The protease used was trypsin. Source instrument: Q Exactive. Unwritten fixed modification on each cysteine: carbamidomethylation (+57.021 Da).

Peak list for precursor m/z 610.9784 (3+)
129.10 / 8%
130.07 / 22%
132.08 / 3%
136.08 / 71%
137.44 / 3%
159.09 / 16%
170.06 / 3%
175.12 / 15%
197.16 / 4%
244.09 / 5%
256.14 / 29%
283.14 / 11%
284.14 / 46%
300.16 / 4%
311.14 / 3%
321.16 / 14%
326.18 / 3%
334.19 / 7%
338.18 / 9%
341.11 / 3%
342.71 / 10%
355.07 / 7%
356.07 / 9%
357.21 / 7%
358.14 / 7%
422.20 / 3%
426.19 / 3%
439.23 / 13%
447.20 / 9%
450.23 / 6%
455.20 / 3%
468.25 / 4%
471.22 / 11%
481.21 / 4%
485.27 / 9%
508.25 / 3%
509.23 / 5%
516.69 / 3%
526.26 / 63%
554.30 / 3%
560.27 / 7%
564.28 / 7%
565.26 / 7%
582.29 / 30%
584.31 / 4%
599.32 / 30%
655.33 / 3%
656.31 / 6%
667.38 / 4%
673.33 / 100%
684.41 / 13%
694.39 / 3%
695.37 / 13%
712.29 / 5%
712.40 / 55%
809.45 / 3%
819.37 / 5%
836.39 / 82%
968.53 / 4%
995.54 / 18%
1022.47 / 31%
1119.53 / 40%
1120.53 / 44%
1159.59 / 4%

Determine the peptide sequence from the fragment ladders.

The precursor sits at m/z 610.9784 with charge 3+, so the neutral mass is 1829.913 Da.

The y ladder begins at 19.018 (water plus a proton) and is read from the C-terminus:
y1 175.12: +156.10 = R
y2 338.18: +163.06 = Y
y3 439.23: +101.05 = T
y4 526.26: +87.03 = S
y5 673.33: +147.07 = F
y6 836.39: +163.06 = Y
y7 1022.47: +186.08 = W
y8 1119.53: +97.06 = P
Last y ion to whole peptide (MH+): 711.39 = a stretch that the mass alone does not identify

b fragments, read from the N-terminus, starting with one proton (1.007):
b ion 357.21: +356.20 = a stretch that the mass alone does not identify
b ion 485.27: +128.06 = Q
b ion 599.32: +114.05 = N
b ion 712.40: +113.08 = L/I
b ion 809.45: +97.05 = P
b ion 995.54: +186.09 = W

Sequence with mass gaps: [356.20]QNLPWYFSTYR. L stands for leucine or isoleucine, which have the same mass.

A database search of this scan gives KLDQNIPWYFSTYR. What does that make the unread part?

356.20 Da is KLD, whose residues add up to 356.206.
Calculated mass 1829.910 Da; observed 1829.913 Da.

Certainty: 99%
Assignments: 136.08 (imm. Y) | 159.09 (imm. W) | 175.12 (y1) | 244.09 (internal DQ) | 256.14 (internal PW-CO) | 283.14 (internal YF-CO) | 284.14 (internal PW) | 300.16 (b5 2+) | 311.14 (internal YF) | 321.16 (y2-NH3) | 338.18 (y2) | 357.21 (b3) | 358.14 (internal DQN) | 422.20 (y3-NH3) | 439.23 (y3) | 447.20 (internal PWY) | 468.25 (b4-NH3) | 471.22 (internal LDQN) | 485.27 (b4) | 508.25 (y4-H2O) | 509.23 (y4-NH3) | 526.26 (y4) | 560.27 (y8 2+) | 582.29 (b5-NH3) | 599.32 (b5) | 655.33 (y5-H2O) | 656.31 (y5-NH3) | 673.33 (y5) | 684.41 (a6) | 694.39 (b6-H2O) | 695.37 (b6-NH3) | 712.40 (b6) | 809.45 (b7) | 819.37 (y6-NH3) | 836.39 (y6) | 995.54 (b8) | 1022.47 (y7) | 1119.53 (y8) | 1120.53 (y8 M+1)